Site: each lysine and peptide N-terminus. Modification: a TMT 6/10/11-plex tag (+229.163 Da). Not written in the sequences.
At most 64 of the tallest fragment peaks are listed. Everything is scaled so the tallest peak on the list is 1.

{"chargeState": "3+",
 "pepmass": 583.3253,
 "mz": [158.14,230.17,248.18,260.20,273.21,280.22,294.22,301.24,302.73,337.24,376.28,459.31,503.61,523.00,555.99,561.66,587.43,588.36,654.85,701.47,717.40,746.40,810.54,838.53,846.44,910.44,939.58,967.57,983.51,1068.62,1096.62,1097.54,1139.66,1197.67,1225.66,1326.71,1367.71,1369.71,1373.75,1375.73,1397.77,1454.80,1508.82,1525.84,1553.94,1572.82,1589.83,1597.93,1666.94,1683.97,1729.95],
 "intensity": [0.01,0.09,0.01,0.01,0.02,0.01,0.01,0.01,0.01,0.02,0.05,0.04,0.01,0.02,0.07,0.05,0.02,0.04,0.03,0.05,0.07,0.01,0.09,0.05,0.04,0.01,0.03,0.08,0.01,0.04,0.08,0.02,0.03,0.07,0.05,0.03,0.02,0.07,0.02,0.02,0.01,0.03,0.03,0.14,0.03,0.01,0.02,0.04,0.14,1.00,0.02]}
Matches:
1) KNHEEEM(ox)K - almost certain
Modifications: oxidation on M7
Share of listed intensity explained: 32%
Neutral mass: 1746.954 Da
Order not fixed by the main ion series: none
Fragment assignments: 230.17 -> cleaved tag | 294.22 -> b1(2+) | 376.28 -> y1 | 459.31 -> y2-CH4SO | 587.43 -> b1 | 588.36 -> y3-CH4SO | 701.47 -> b2 | 717.40 -> y4-CH4SO | 810.54 -> a3 | 838.53 -> b3 | 846.44 -> y5-CH4SO | 910.44 -> y5 | 939.58 -> a4 | 967.57 -> b4 | 983.51 -> y6-CH4SO | 1068.62 -> a5 | 1096.62 -> b5 | 1097.54 -> y7-CH4SO | 1197.67 -> a6 | 1225.66 -> b6

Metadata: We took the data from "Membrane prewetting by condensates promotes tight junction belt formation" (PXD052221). The sample is from Canis lupus familiaris. Digestion protease: trypsin. Acquisition instrument: Orbitrap Fusion Lumos.